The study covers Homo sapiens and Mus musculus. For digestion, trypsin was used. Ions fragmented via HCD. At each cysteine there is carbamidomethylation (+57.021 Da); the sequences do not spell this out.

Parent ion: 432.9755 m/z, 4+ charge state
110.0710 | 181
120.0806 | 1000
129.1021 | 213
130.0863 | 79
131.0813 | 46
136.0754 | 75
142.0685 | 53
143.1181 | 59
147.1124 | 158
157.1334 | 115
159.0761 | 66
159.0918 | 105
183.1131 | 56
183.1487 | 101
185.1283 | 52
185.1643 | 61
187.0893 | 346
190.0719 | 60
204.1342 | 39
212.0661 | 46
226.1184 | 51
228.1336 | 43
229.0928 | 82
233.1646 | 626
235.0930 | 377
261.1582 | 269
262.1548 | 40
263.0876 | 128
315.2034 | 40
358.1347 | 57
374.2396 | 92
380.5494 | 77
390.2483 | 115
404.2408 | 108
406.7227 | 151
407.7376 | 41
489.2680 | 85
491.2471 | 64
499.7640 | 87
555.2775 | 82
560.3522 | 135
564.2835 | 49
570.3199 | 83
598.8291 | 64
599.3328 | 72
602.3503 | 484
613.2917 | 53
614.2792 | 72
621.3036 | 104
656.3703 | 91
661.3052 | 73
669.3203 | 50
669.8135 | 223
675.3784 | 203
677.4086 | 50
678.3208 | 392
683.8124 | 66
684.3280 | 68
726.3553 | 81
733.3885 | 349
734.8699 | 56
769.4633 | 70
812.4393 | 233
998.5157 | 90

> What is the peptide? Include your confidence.
IFINNEWHDAVSRK
How sure: 99%

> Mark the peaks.
120.08 [Imm-F], 233.16 [a2], 678.32 [y11(2+)], 261.16 [b2], 812.44 [y7], 669.81 [y11-17(2+)], 129.10 [y1-18], 675.38 [y6], 110.07 [Imm-H], 147.11 [y1], 406.72 [y7(2+)], 560.35 [y5], 390.25 [y3], 159.09 [Imm-W], 621.30 [y10(2+)], 374.24 [b3], 998.52 [y8], 499.76 [y8(2+)], 229.09 [NN internal], 555.28 [y9-18(2+)], 726.36 [y12-17(2+)], 130.09 [y1-17], 491.25 [y8-17(2+)], 358.13 [NNE internal], 734.87 [y12(2+)], 669.32 [y11-18(2+)], 564.28 [y9(2+)], 228.13 [IN internal]

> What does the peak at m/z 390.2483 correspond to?
That peak, m/z 390.2483, is y3: the last 3 residues (SRK), charge 1+.

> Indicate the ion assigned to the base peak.
The peak at m/z 120.0806 belongs to Imm-F, i.e. the immonium ion of phenylalanine.

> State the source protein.
Aldehyde dehydrogenase, mitochondrial (ALDH2, P05091, Homo sapiens), residues 39 to 52 (not unique: other genes encoding it, 1).